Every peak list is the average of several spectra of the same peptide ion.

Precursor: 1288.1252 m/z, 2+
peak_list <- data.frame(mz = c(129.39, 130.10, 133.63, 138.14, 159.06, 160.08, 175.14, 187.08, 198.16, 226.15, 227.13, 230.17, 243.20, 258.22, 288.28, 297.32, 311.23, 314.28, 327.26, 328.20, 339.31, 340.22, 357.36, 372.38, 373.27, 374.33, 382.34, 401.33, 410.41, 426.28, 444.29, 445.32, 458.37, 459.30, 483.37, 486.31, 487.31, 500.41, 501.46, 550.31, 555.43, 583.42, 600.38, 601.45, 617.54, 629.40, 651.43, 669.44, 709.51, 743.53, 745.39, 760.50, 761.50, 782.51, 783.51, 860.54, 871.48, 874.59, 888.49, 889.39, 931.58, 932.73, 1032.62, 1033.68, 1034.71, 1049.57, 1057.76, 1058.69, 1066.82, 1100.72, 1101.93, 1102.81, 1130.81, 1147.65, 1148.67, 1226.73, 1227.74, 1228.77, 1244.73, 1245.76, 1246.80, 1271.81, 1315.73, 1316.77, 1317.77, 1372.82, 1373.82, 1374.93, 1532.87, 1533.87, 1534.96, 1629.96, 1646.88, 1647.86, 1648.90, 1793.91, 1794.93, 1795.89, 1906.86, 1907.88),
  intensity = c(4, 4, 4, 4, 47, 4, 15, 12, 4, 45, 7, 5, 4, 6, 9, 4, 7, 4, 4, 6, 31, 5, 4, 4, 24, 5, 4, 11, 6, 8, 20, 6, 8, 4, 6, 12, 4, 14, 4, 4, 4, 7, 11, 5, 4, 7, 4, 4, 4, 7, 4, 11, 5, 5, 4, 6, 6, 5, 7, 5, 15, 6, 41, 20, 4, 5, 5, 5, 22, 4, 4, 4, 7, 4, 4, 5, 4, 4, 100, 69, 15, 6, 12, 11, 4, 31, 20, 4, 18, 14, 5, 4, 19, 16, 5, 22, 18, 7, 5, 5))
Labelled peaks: 175.14 [y1], 288.28 [y2], 401.33 [y3], 500.41 [y4], 629.40 [y5], 760.50 [y6], 874.59 [y7], 931.58 [y8], 1032.62 [y9], 1147.65 [y10], 1244.73 [y11], 1315.73 [y12], 1372.82 [y13], 1532.87 [y14], 1646.88 [y15], 1793.91 [y16], 1066.82 [y19(2+)], 187.08 [b2], 373.27 [b3], 444.29 [b4], 669.44 [b6], 782.51 [b7], 483.37 [y4-NH3], 743.53 [y6-NH3], 1226.73 [y11-H2O], 426.28 [b4-H2O], 651.43 [b6-H2O], 374.33 [b3 13C], 445.32 [b4 13C], 501.46 [y4 13C], 761.50 [y6 13C], 932.73 [y8 13C], 1033.68 [y9 13C], 1245.76 [y11 13C], 1316.77 [y12 13C], 1373.82 [y13 13C], 1533.87 [y14 13C], 1647.86 [y15 13C], 1794.93 [y16 13C]
Sequences that fit:
1. SVWAPQIFNC[+57.0215]GAPDTGNMEVLLR (99%)
PTMs: carbamidomethylation on C10; Explained intensity: 60%; Order not shown by the fragments: S1-V2, P5-Q6

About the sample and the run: The sample material stems from Zea mays. Tandem mass spectra were obtained by HCD. Low-resolution MS/MS; allow 0.5 m/z on fragment masses.